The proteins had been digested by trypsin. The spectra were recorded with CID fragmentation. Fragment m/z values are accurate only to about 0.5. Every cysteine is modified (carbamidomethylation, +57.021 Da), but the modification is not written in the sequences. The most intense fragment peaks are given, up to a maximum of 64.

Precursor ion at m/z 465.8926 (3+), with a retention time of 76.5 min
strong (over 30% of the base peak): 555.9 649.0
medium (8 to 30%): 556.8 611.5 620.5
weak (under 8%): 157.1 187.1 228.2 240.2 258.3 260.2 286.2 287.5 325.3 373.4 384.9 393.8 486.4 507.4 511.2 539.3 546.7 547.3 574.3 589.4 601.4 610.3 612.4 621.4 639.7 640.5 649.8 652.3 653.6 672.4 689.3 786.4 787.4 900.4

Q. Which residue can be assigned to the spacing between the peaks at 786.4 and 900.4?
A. Subtraction gives 114.0, which matches the residue mass of asparagine (N) (114.0).

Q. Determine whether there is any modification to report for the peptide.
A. No, none to report.

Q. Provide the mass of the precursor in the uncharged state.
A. The neutral mass is 1394.656 Da, from (m/z − 1.00728) × 3.

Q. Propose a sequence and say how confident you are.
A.
  VGEPLNPDDFHR: confident, 99%

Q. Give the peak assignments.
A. {"574.3": "y4", "786.4": "y6", "900.4": "y7", "507.4": "y8^2", "555.9": "y9^2", "620.5": "y10^2", "649.0": "y11^2", "286.2": "b3", "610.3": "b6", "611.5": "b11^2 or y10-H2O^2", "787.4": "y6 iso1"}

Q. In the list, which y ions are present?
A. y4, y6, y7, y8, y9, y10 and y11.

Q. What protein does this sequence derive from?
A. Uncharacterized protein (B9G79_06935, A0A1Z3ND89, Bdellovibrio bacteriovorus), residues 5 to 16.

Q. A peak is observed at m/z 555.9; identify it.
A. You are looking at y9^2 at m/z 555.9, which corresponds to the last 9 residues (PLNPDDFHR), charge 2+.